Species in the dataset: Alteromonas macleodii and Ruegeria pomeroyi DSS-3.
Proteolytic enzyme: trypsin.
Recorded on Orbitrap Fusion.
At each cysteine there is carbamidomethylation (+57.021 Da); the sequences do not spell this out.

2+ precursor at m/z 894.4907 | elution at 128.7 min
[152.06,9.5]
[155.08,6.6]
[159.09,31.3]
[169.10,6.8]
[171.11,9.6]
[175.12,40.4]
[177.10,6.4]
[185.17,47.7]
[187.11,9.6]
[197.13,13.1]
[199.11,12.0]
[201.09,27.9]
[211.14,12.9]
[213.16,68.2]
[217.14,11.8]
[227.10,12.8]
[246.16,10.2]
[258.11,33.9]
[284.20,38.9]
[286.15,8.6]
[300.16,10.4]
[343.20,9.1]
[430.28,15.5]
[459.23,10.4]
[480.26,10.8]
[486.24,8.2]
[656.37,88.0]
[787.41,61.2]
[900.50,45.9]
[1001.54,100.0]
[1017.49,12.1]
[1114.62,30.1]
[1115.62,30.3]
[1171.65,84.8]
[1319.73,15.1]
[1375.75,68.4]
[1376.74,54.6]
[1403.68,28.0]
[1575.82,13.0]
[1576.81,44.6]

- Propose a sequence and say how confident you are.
  LVAEGFGLTLMPELAAR
Chance of being right: 99%

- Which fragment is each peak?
  171.11  VA internal
175.12  y1
185.17  a2
199.11  PE-CO internal
201.09  AE internal
213.16  b2
227.10  PE internal
246.16  y2
258.11  AEG internal
284.20  b3
300.16  VAE internal
430.28  y4
656.37  y6
787.41  y7
900.50  y8
1001.54  y9
1171.65  y11
1575.82  y15

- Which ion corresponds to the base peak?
  m/z 1001.54 is due to y9, that is, the last 9 residues (TLMPELAAR), charge 1+.

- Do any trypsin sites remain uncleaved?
  None.

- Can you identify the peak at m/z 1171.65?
  The peak at m/z 1171.65 belongs to y11, i.e. the last 11 residues (GLTLMPELAAR), charge 1+.